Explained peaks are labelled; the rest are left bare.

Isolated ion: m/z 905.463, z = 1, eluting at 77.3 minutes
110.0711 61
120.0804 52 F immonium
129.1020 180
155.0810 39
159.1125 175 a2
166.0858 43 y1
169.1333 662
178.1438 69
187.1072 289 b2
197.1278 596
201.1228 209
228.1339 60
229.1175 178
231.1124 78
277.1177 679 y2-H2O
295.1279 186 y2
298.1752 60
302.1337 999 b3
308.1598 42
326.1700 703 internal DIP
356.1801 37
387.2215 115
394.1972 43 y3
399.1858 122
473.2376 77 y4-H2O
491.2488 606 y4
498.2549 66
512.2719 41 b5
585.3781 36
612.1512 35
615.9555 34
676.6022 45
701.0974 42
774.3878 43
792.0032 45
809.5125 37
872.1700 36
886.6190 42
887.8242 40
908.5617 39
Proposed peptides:
1. SVDIPVEF - 0.99
Molecular formula: C42H64N8O14; Bond coverage: 6 of 7; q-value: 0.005; Protein match: Secretory carrier-associated membrane protein 1 (SCAMP1, O15126); Organism: Homo sapiens; Observed mass: 904.456 Da; Order taken from the database: S1-V2

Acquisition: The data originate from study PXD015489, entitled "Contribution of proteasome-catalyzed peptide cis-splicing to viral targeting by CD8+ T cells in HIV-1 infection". Taxonomy: Homo sapiens. These are peptides measured without any protease digest. The spectra were recorded on Orbitrap Fusion Lumos.